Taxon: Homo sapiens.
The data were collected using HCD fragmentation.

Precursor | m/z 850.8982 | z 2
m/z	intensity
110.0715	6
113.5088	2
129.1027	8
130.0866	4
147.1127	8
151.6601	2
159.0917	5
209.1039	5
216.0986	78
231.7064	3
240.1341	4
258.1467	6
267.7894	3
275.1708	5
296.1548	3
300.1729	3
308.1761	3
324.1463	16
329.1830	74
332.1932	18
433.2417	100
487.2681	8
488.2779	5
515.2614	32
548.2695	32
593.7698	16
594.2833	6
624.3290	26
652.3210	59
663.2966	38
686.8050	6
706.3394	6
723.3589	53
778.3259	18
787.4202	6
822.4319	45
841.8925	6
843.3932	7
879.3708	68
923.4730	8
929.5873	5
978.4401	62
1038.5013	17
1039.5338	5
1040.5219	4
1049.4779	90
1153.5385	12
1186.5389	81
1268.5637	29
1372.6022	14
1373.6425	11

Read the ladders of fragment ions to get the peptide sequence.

In neutral form, the 2+ precursor at m/z 850.8982 has a mass of 1699.782 Da.

y ladder, read from the C-terminal end, beginning with water plus a proton (19.018):
y1 147.1127: +128.0949 = K
y2 275.1708: +128.0581 = Q
y3 332.1932: +57.0224 = G
y4 433.2417: +101.0485 = T
y5 548.2695: +115.0278 = D
y6 663.2966: +115.0271 = D
y7 778.3259: +115.0293 = D
y8 879.3708: +101.0449 = T
y9 978.4401: +99.0693 = V
y10 1049.4779: +71.0378 = A
y11 1186.5389: +137.0610 = H
y12 1372.6022: +186.0633 = W
Delta mass, final y ion to intact peptide (MH+): 328.19 = a gap of unknown composition

Reading the b ions from the N-terminus, with a proton (1.007) as the start:
b2 216.0986: +215.0913 = a gap, perhaps N + T, or Q + S
b3 329.1830: +113.0844 = L/I
b4 515.2614: +186.0784 = W
b5 652.3210: +137.0596 = H
b6 723.3589: +71.0379 = A
b7 822.4319: +99.0730 = V
b8 923.4730: +101.0411 = T
b9 1038.5013: +115.0283 = D
b10 1153.5385: +115.0372 = D
b11 1268.5637: +115.0252 = D

Reading, N- to C-terminus: <215.0913>LWHAVTDDDTGQK (unresolved stretches are given as masses). Each L may be isoleucine.

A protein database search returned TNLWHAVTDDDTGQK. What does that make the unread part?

TN weighs 215.091, for the gap of 215.0913.
The peptide's calculated mass is 1699.780 Da.

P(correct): 0.99
Annotated peaks: imm. H = 110.07, y1-H2O = 129.10, y1-NH3 = 130.09, y1 = 147.11, imm. W = 159.09, internal HA = 209.10, b2 = 216.10, y2-NH3 = 258.15, y2 = 275.17, internal LW = 300.17, internal WH = 324.15, b3 = 329.18, y3 = 332.19, y4 = 433.24, a4 = 487.27, b4 = 515.26, y5 = 548.27, y11++ = 593.77, a5 = 624.33, b5 = 652.32, y6 = 663.30, y12++ = 686.81, b6-NH3 = 706.34, b6 = 723.36, y7 = 778.33, b7 = 822.43, prec-H2O++ = 841.89, y8 = 879.37, b8 = 923.47, y9 = 978.44, b9 = 1038.50, y10 = 1049.48, b10 = 1153.54, y11 = 1186.54, b11 = 1268.56, y12 = 1372.60